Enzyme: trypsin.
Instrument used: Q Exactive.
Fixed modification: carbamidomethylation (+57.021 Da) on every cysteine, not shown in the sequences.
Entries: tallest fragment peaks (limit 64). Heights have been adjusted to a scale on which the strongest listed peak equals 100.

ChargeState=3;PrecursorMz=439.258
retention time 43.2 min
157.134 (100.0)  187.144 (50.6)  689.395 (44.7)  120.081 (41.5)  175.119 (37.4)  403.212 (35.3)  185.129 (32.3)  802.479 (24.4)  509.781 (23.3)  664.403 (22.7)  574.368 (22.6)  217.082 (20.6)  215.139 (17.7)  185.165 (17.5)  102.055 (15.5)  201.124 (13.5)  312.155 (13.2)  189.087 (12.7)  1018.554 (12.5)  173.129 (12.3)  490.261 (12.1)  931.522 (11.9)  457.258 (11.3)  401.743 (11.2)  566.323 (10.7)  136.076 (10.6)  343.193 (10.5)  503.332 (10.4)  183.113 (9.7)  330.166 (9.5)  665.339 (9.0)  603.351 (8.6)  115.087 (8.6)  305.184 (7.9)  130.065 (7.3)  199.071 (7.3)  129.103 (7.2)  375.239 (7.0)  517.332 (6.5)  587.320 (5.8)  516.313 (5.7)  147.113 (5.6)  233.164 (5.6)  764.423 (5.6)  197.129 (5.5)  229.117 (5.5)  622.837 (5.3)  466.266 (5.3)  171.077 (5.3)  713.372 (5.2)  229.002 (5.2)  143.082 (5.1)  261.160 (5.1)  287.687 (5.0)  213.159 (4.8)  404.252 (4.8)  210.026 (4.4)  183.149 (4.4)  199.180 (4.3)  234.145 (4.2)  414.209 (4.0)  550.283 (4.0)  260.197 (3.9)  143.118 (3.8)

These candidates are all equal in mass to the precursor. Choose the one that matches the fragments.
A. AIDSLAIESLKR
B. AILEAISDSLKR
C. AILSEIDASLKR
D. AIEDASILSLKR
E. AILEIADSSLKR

Candidate C.

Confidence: 0.99
Matched peaks:
102.055 E immonium
157.134 a2
173.129 internal LS-CO
175.119 y1
183.113 internal LS-H2O
185.129 b2
189.087 internal SE-CO
199.071 internal SE-H2O
201.124 internal LS
217.082 internal SE
229.117 internal ID
287.687 y5²⁺
312.155 internal LSE-H2O
330.166 internal LSE
401.743 y7²⁺
457.258 y8-H2O²⁺
466.266 y8²⁺
503.332 y4
509.781 y9²⁺
566.323 y10²⁺
574.368 y5
689.395 y6
802.479 y7
931.522 y8
1018.554 y9
Probably mixed in: TLFIVASK, charge 2, m/z 439.77; its peaks: y1 147.113, b2 215.139, y2 234.145, y3 305.184, y4 404.252, y5 517.332, y6 664.403